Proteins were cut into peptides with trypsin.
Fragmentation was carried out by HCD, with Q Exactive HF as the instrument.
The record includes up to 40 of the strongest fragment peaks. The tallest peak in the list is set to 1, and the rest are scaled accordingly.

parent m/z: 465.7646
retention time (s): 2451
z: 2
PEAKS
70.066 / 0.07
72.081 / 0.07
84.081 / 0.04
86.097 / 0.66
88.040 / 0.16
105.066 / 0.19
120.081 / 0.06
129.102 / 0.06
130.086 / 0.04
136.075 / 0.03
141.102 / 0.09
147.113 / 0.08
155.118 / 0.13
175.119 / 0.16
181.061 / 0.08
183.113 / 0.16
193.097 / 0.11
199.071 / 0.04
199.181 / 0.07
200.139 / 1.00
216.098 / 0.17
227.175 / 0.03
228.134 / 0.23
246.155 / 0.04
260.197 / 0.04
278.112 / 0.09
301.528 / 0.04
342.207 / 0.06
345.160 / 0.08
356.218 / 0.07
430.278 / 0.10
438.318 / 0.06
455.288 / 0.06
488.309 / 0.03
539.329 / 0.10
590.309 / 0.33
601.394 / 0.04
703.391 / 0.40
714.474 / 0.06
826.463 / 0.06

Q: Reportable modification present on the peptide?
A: Yes. On the peptide: carbamidomethylation on C4.

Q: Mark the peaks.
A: 175.119 y1, 246.155 y2, 430.278 y4, 590.309 y5, 703.391 y6, 228.134 b2, 200.139 a2, 199.181 int II-CO, 227.175 int II, 345.160 int IC(cam)A, 86.097 imm(L/I)

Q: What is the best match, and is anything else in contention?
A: NIIC(cam)ALAR
Certainty: almost certain, 99%

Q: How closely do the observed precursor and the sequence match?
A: That is an error of +3.2 ppm, since the calculated m/z is 465.7631.